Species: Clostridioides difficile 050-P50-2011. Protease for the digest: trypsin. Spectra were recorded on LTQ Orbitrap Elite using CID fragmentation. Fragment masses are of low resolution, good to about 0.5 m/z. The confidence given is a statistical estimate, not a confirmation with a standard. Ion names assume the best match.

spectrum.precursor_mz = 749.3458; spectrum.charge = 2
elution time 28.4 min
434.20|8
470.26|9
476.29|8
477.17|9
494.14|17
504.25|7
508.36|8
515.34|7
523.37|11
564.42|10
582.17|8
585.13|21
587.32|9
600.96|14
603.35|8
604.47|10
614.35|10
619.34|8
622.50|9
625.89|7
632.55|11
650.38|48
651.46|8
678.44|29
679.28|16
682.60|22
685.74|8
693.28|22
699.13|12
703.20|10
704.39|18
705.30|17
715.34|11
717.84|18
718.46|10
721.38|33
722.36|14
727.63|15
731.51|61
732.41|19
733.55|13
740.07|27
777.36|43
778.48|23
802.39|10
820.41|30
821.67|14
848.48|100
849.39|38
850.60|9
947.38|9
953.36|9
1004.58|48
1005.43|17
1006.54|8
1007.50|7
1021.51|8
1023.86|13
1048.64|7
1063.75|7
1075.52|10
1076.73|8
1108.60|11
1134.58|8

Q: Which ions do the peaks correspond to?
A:
mz,ion
564.42,y5
678.44,y6
777.36,y7
848.48,y8
1004.58,y10
1075.52,y11
650.38,b7
721.38,b8
820.41,b9
1021.51,b11
1108.60,b12
476.29,b5-H2O
802.39,b9-H2O
523.37,a6
651.46,b7 13C
679.28,y6 13C
722.36,b8 13C
778.48,y7 13C
849.39,y8 13C
1005.43,y10 13C

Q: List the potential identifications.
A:
1. GYDSAGVAVNSSNEK (confidence 0.99)

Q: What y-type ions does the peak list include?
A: y5, y6, y7, y8, y10 and y11.

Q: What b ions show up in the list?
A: b7, b8, b9, b11 and b12.